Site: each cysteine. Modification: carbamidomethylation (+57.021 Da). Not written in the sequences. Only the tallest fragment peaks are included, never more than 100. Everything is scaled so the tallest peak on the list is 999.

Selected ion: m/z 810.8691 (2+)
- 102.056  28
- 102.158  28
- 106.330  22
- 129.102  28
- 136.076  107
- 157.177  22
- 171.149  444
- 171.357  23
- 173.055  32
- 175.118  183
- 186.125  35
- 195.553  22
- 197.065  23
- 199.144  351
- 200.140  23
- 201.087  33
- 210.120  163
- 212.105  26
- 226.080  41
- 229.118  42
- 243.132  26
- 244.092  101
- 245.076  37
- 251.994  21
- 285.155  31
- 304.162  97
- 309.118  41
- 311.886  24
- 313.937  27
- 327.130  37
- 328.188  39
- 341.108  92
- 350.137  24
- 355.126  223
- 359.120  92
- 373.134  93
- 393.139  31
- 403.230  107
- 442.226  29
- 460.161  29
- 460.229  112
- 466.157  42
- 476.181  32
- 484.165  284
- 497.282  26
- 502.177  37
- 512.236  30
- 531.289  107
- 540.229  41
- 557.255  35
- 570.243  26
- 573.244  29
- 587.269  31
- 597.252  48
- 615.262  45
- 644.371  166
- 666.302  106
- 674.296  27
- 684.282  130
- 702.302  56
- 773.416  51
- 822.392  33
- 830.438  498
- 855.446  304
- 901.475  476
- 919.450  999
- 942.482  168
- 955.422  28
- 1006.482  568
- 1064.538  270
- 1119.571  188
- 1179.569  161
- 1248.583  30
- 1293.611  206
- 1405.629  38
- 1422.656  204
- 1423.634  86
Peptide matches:
  EAGDELSPGVNM[Oxidation]MVR [65%]
  EAGDELSPGVNMM[Oxidation]VR [35%]
The site of the modification is ambiguous.
Observed mass: 1619.724 Da
Peak assignments (best match): 102.056 is a1 | 175.118 is y1 | 201.087 is b2 | 244.092 is int(AGD) | 355.126 is b4-H2O | 373.134 is b4 | 460.229 is y8²⁺ | 484.165 is b5-H2O | 502.177 is b5 | 587.269 is a6 | 597.252 is b6-H2O | 615.262 is b6 | 666.302 is y5 | 674.296 is a7 | 684.282 is b7-H2O | 702.302 is b7 | 822.392 is y7 | 855.446 is y8-CH4SO | 919.450 is y8 | 942.482 is y9-CH4SO | 955.422 is b10 | 1006.482 is y9 | 1119.571 is y10 | 1248.583 is y11

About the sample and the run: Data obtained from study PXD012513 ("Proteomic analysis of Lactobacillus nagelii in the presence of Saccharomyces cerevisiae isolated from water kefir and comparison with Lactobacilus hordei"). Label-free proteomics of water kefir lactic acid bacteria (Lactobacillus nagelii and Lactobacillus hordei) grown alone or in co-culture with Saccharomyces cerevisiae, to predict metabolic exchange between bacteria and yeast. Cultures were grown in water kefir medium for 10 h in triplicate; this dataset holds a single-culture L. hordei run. Sample conditions: organism: Liquorilactobacillus hordei; strain: TMW 1.1822; material: whole culture cells; treatment: none (single culture); time: 10 hour; medium: water kefir medium. The digest was prepared with trypsin. Instrument: Q Exactive HF; fragmentation: HCD.